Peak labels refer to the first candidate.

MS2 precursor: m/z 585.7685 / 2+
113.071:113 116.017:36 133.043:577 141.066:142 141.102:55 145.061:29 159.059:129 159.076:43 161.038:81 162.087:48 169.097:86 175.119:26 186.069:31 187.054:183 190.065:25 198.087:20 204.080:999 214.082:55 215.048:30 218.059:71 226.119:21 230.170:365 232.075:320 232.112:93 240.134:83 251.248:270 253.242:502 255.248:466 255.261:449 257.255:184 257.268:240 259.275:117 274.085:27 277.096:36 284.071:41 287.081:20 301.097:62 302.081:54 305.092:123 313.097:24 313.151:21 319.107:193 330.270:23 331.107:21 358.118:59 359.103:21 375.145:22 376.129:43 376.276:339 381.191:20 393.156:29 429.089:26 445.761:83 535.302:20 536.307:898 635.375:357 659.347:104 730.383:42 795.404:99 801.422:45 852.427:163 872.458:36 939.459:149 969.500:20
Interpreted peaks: {"a1": 133.043, "internal-AS-H2O": 141.066, "internal-SG": 145.061, "internal-AS": 159.076, "internal-GC[Carbamidomethyl]-CO": 190.065, "a2": 204.080, "internal-GC[Carbamidomethyl]": 218.059, "tag ion": 230.170, "b2": 232.075, "internal-SGC[Carbamidomethyl]-H2O": 287.081, "b3-H2O": 301.097, "internal-SGC[Carbamidomethyl]": 305.092, "b3": 319.107, "b4-H2O": 358.118, "b4": 376.129, "y1": 376.276, "y2": 536.307, "y3": 635.375, "y4": 795.404, "y5": 852.427, "y6": 939.459}
Likeliest peptide: C[Carbamidomethyl]ASGC[Carbamidomethyl]VC[Carbamidomethyl]K[TMT6plex]
Match confidence: high, 99%
PTMs: carbamidomethylation on C1, carbamidomethylation on C5, carbamidomethylation on C7 and a TMT 6/10/11-plex tag on K8 | Formula: C42[13C]4H80N13[15N]O15S3 | Mass error: +2.6 ppm | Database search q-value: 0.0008 | Source protein: Metallothionein (A0A3Q2FS41) | Protein positions: 41-48 | Species: Cyprinodon variegatus

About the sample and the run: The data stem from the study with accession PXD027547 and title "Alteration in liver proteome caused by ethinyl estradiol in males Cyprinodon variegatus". Source organism: Cyprinodon variegatus. Recorded for this sample: run type: fraction series; material: liver; sex: male; TMT mix: 5 ethinyl estradiol 100 ng/L pools and 5 solvent control (DMSO) pools; time: 7 days exposure. Enzyme used for proteolysis: trypsin. Spectra were acquired on LTQ Orbitrap Elite.